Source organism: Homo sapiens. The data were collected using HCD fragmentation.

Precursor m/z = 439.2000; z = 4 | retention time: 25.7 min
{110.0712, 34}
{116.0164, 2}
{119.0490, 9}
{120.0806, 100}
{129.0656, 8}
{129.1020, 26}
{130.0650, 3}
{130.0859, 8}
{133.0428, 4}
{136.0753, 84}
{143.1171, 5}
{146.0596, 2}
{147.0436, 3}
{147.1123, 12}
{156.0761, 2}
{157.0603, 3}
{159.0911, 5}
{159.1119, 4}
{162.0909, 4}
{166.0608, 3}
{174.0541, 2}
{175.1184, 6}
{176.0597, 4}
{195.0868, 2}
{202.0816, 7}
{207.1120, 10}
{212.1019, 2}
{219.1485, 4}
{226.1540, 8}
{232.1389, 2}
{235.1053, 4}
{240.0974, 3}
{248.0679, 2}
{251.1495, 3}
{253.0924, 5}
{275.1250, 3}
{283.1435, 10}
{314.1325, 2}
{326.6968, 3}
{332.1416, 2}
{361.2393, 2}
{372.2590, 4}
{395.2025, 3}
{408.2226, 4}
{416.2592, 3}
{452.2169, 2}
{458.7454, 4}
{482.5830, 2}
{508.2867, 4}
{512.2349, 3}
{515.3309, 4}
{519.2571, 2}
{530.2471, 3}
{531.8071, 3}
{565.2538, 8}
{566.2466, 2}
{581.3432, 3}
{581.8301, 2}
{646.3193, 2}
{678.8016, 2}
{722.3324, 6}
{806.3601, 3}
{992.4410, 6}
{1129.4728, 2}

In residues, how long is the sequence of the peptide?
The peptide has 13 residues.

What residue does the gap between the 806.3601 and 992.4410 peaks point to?
The distance between the peaks is 186.0809, which fits the residue mass of tryptophan (W), 186.0793.

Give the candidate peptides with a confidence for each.
YFSNIHWC[+57.0215]NC[+57.0215]PKK
Confidence in the match: strong, 90%

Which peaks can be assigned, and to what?
110.07 H immonium, 120.08 F immonium, 129.10 y1-H2O, 130.09 y1-NH3, 133.04 C(cam) immonium, 136.08 Y immonium, 147.11 y1, 159.09 W immonium, 202.08 internal SN, 207.11 internal FS-CO, 226.15 internal PK, 235.11 internal FS, 251.15 internal IH, 283.14 a2, 372.26 y3, 565.25 y8++, 722.33 y11++, 806.36 y6, 992.44 y7

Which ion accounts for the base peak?
The ion F immonium accounts for m/z 120.0806: the immonium ion of phenylalanine.

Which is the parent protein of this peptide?
Urokinase-type plasminogen activator (PLAU, P00749), residues 44 to 56.

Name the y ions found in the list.
y1, y3, y6, y7, y8 and y11.